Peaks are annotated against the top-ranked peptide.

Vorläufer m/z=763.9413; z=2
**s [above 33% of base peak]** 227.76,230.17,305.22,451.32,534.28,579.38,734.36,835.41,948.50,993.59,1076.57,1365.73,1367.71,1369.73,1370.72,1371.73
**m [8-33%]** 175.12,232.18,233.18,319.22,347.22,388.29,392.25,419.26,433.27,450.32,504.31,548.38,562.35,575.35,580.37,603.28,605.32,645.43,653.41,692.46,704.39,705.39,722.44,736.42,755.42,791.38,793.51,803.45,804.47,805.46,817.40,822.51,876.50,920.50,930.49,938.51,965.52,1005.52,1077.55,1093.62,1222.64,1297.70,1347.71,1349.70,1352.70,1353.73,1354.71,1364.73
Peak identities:
y1: 451.32
b5: 835.41
whole tag: 305.22
b2: 534.28
b4: 734.36
b6: 948.50
b7: 1076.57
y2: 579.38
y6: 993.59
y3: 692.46
b5-H2O: 817.40
b3: 605.32
b6-H2O: 930.49
y4: 793.51
a6: 920.50
parent-NH3++: 755.42
b1: 419.26
y2-NH3: 562.35
Peptide candidates:
#1 (+304.21)-NDAETLQK(+304.21), probability 90%
Molecular formula: C53[13C]14H113N13[15N]4O22
Calculated monoisotopic mass: 1525.8597 Da
Precursor mass error: +5.5 ppm
Intensity explained: 34%
Cleavages seen: 7 of 7
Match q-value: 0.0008
Protein match: Condensin complex subunit 3 (NCAPG, Q9BPX3)
Measured neutral mass: 1525.868 Da

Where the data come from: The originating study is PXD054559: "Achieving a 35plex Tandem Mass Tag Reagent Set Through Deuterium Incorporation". Organism(s): Homo sapiens. Conditions of this sample: material: cells. The protein sample was treated with trypsin for digestion. Method used for fragmentation: HCD.